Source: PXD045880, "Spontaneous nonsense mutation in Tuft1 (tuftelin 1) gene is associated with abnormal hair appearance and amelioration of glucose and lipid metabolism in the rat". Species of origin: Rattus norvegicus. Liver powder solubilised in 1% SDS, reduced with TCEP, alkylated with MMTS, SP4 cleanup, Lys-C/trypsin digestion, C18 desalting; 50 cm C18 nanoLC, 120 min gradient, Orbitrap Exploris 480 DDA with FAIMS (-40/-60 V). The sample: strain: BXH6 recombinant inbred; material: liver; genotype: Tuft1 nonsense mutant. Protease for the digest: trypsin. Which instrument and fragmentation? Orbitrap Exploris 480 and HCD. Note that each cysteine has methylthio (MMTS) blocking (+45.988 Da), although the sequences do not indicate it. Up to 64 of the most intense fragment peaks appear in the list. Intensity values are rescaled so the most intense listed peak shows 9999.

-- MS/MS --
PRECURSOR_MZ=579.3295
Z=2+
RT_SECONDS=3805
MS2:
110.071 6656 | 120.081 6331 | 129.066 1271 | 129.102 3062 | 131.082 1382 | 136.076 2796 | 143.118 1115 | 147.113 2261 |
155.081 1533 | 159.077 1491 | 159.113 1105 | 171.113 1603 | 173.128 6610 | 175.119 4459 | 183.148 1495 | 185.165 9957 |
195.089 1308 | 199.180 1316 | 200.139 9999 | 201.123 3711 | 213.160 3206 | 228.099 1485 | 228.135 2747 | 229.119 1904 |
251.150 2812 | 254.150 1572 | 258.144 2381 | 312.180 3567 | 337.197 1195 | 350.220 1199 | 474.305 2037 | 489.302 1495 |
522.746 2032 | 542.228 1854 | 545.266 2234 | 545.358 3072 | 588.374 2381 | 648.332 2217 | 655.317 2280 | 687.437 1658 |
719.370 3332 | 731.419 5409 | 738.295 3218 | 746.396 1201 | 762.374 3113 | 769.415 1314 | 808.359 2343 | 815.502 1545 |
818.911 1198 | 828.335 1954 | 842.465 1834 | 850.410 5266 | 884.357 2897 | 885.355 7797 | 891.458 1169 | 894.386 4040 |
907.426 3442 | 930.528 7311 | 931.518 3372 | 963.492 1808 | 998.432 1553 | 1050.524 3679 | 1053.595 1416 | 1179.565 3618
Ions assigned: y1 147.113, y5 489.302, y6 588.374, y7 687.437, y8 815.502, y9 930.528, b2 228.135, y1-H2O 129.102, a2 200.139
Proposed sequence: NIDQVVTAGLK, probability 99%
PTMs: none
Matched intensity: 17%
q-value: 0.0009
Protein: Glutathione hydrolase 1 proenzyme (Ggt1, P07314)
Neutral mass: 1156.644 Da